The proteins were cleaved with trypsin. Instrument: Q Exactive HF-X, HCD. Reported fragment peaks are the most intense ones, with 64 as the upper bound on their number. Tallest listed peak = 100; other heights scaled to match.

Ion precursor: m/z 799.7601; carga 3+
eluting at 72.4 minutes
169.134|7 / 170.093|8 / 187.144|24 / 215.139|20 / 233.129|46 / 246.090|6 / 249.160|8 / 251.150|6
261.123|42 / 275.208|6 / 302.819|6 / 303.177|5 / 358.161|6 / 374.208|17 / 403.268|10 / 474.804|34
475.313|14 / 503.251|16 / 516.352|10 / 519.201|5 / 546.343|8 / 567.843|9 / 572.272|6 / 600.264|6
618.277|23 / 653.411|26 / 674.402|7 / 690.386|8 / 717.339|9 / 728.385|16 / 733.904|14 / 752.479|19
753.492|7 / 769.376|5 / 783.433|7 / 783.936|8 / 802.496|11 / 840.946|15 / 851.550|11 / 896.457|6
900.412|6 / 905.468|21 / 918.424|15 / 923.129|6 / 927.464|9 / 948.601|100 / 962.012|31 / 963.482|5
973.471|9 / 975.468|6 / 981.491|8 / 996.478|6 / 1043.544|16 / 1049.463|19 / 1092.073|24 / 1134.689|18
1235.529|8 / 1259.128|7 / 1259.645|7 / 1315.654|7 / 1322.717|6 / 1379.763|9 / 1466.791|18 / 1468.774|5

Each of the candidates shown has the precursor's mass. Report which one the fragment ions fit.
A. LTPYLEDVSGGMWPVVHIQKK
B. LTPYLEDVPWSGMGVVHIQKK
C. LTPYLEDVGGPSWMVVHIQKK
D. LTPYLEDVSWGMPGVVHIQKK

Best fit: A

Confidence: confident
Fragment annotation: 275.208 -> y2, 403.268 -> y3, 516.352 -> y4, 653.411 -> y5, 752.479 -> y6, 851.550 -> y7, 948.601 -> y8, 474.804 -> y8^2, 1134.689 -> y9, 567.843 -> y9^2, 1379.763 -> y12, 690.386 -> y12^2, 1466.791 -> y13, 733.904 -> y13^2, 783.433 -> y14^2, 840.946 -> y15^2, 905.468 -> y16^2, 962.012 -> y17^2, 1043.544 -> y18^2, 1092.073 -> y19^2, 728.385 -> y19^3, 215.139 -> b2, 896.457 -> y16-H2O^2, 187.144 -> a2, 233.129 -> internal PY-CO, 246.090 -> internal GGM, 251.150 -> internal HI, 261.123 -> internal PY, 358.161 -> internal LED, 374.208 -> internal PYL, 503.251 -> internal PYLE, 546.343 -> internal PVVHI, 618.277 -> internal PYLED, 674.402 -> internal PVVHIQ, 783.936 -> y14^2+i